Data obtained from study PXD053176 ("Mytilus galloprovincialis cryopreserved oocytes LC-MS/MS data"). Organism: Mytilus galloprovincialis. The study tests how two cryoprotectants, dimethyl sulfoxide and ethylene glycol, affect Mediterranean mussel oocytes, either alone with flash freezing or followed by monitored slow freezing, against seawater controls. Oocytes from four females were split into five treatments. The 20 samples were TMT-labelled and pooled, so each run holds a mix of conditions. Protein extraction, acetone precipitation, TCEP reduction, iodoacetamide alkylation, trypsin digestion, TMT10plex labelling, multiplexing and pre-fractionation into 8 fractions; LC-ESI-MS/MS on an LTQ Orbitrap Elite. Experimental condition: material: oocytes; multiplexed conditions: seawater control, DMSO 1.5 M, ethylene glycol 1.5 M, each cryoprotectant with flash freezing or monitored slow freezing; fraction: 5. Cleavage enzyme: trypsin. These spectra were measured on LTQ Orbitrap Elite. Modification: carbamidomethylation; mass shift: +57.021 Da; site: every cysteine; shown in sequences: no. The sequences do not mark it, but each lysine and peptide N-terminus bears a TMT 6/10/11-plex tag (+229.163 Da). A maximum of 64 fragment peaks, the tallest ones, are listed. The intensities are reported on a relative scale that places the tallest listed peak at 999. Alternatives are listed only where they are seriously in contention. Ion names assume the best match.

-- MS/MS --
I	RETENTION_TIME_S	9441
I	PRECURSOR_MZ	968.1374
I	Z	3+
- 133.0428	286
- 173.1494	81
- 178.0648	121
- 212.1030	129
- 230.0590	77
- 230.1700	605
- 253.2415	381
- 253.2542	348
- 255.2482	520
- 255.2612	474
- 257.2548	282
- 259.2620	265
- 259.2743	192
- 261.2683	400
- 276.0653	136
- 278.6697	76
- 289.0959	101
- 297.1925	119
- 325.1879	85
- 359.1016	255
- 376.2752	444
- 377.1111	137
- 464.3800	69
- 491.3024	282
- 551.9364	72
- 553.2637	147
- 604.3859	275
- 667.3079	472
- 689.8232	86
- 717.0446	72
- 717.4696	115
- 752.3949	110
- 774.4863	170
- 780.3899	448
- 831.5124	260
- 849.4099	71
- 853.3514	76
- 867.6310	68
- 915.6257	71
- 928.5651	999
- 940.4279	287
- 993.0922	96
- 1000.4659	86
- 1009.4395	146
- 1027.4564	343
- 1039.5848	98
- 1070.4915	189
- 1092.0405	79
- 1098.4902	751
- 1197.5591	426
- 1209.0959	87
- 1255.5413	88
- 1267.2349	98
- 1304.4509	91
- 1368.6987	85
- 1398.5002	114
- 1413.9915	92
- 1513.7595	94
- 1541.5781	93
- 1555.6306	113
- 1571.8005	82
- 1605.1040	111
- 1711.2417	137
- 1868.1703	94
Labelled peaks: 376.2752 = y1 +K; 491.3024 = y2 +D; 604.3859 = y3 +L; 717.4696 = y4 +I; 774.4863 = y5 +G; 831.5124 = y6 +G; 928.5651 = y7 +P; 553.2637 = b2 +YC; 667.3079 = b3 +N; 780.3899 = b4 +L; 940.4279 = b5 +C; 1027.4564 = b6 +S; 1098.4902 = b7 +A; 1197.5591 = b8 +V; 1009.4395 = b6-H2O; 752.3949 = a4; 1070.4915 = a7; 212.1030 = int PGG; 276.0653 = int CD; 289.0959 = int CQ; 325.1879 = int PGGI; 359.1016 = int CDT-H2O; 377.1111 = int CDT; 133.0428 = imm C(cam); 230.1700 = tag ion
Sequence: YCNLCSAVCDTICQPGGILDK (confident, 99%)
Mods: only the fixed ones
Explained intensity: 57%
Cleavages seen: 14 of 20
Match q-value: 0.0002
Source protein: Sarcoplasmic reticulum histidine-rich calcium-binding protein (MGAL_10B062882, A0A8B6BNY1)
Taxon: Mytilus galloprovincialis